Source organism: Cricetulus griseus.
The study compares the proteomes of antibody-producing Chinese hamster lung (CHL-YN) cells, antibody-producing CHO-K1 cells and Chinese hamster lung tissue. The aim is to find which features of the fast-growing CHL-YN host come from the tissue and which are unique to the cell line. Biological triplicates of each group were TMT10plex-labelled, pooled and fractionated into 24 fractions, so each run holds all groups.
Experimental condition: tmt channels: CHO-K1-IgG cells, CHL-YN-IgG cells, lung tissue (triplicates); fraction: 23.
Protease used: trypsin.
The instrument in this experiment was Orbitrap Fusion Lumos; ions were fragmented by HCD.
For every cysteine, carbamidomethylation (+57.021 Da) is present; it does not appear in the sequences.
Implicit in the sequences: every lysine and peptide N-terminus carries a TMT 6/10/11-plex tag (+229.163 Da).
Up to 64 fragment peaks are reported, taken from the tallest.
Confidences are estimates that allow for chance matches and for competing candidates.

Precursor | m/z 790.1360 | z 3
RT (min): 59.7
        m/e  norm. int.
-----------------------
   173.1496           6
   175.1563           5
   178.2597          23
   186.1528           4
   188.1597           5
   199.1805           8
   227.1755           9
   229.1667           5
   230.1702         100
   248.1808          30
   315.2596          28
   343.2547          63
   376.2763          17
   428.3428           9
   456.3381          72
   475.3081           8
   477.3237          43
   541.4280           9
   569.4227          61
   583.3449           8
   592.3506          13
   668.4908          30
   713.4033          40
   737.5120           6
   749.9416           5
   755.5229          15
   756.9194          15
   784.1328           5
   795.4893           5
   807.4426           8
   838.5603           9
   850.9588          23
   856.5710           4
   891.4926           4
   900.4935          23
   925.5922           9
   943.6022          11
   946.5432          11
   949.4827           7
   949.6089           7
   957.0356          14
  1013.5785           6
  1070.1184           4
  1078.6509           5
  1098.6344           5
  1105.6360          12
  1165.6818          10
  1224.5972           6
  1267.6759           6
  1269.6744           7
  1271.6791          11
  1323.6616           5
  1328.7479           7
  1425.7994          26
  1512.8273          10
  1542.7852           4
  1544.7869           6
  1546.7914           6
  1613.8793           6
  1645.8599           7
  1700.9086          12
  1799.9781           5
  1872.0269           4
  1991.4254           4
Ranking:
1) LLIVSTSPYSEKDTK 0.99
Modifications: only the fixed ones; Theoretical neutral mass: 2367.3870 Da; Matched intensity: 82%; Backbone bonds with an ion: 14 of 14; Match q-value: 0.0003
Fragment ions: 230.17 -> cleaved tag | 456.34 -> b2 | 343.25 -> b1 | 569.42 -> b3 | 477.32 -> y2 | 713.40 -> y8++ | 668.49 -> b4 | 315.26 -> a1 | 1425.80 -> y8 | 850.96 -> y11++ | 900.49 -> y12++ | 376.28 -> y1 | 756.92 -> y9++ | 755.52 -> b5 | 957.04 -> y13++ | 592.35 -> y3 | 1700.91 -> y11 | 943.60 -> b7 | 946.54 -> b13++ | 1165.68 -> y6 | 1512.83 -> y9 | 428.34 -> a2 | 227.18 -> int(LI) | 925.59 -> b7-H2O | 541.43 -> a3 | 838.56 -> b6-H2O | 807.44 -> y10++ | 475.31 -> y4++ | 199.18 -> int(LI-CO) | 583.34 -> y6++ | 949.48 -> int(PYSEKD) | 949.61 -> y4 | 1328.75 -> y7 | 737.51 -> b5-H2O | 1013.58 -> y14++ | 1613.88 -> y10 | 784.13 -> precursor-H2O+++ | 1799.98 -> y12 | 1078.65 -> y5 | 856.57 -> b6 | 891.49 -> y12-H2O++